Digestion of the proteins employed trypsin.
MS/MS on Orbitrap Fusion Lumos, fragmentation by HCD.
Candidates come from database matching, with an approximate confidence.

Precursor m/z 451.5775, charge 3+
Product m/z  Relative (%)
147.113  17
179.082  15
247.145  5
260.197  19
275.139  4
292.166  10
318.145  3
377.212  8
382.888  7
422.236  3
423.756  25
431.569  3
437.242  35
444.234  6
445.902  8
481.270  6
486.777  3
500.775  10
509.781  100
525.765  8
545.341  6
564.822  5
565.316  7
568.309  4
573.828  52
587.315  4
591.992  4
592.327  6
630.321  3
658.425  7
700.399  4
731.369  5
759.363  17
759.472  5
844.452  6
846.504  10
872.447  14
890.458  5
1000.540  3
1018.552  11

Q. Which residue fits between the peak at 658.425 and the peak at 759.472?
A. Subtraction gives 101.047, which matches the residue mass of threonine (T) (101.048).

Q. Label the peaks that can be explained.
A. 147.113: y(1) | 260.197: y(2) | 545.341: y(4) | 658.425: y(5) | 759.472: y(6) | 846.504: y(7) | 423.756: y(7)(2+) | 481.270: y(8)(2+) | 1018.552: y(9) | 509.781: y(9)(2+) | 573.828: y(10)(2+) | 382.888: y(10)(3+) | 1000.540: y(9)-H2O | 500.775: y(9)-H2O(2+) | 564.822: y(10)-H2O(2+) | 565.316: y(10)-NH3(2+) | 318.145: b(2)-NH3 | 179.082: a(1) | 445.902: p-NH3(3+)

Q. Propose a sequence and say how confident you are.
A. [Carbamyl]-YKGDSTIRELK
Estimated confidence: 85%